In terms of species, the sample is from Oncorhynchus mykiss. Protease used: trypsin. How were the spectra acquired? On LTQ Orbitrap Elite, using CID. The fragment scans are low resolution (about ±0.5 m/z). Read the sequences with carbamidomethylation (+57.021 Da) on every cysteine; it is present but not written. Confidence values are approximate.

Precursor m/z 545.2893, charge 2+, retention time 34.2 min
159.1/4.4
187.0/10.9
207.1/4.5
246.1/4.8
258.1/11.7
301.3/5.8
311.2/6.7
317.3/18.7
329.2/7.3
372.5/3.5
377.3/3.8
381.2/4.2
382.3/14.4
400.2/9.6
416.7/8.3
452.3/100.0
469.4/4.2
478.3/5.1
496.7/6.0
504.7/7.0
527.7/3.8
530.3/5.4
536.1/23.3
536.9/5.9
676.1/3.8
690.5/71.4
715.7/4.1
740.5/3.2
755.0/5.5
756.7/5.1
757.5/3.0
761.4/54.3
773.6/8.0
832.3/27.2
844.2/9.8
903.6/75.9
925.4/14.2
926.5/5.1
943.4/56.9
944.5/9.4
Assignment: SVAAACNVAVK
Confidence: 99%
Could also be: nothing close
Elemental formula: C45H80N14O15S
Monoisotopic mass: 1088.5648 Da
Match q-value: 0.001
Order taken from the database: S1-V2, N7-V8
Annotation:
159.1/4.4 <a2>
187.0/10.9 <b2>
207.1/4.5 <?>
246.1/4.8 <y2>
258.1/11.7 <b3>
301.3/5.8 <a4>
311.2/6.7 <b4-H2O>
317.3/18.7 <y3>
329.2/7.3 <b4>
372.5/3.5 <?>
377.3/3.8 <?>
381.2/4.2 <y7++>
382.3/14.4 <b5-H2O>
400.2/9.6 <b5>
416.7/8.3 <y8++>
452.3/100.0 <y9++>
469.4/4.2 <?>
478.3/5.1 <?>
496.7/6.0 <?>
504.7/7.0 <?>
527.7/3.8 <?>
530.3/5.4 <y5>
536.1/23.3 <p-H2O++>
536.9/5.9 <?>
676.1/3.8 <?>
690.5/71.4 <y6>
715.7/4.1 <?>
740.5/3.2 <?>
755.0/5.5 <?>
756.7/5.1 <?>
757.5/3.0 <?>
761.4/54.3 <y7>
773.6/8.0 <?>
832.3/27.2 <y8>
844.2/9.8 <b9>
903.6/75.9 <y9>
925.4/14.2 <b10-H2O>
926.5/5.1 <?>
943.4/56.9 <b10>
944.5/9.4 <b10 iso1>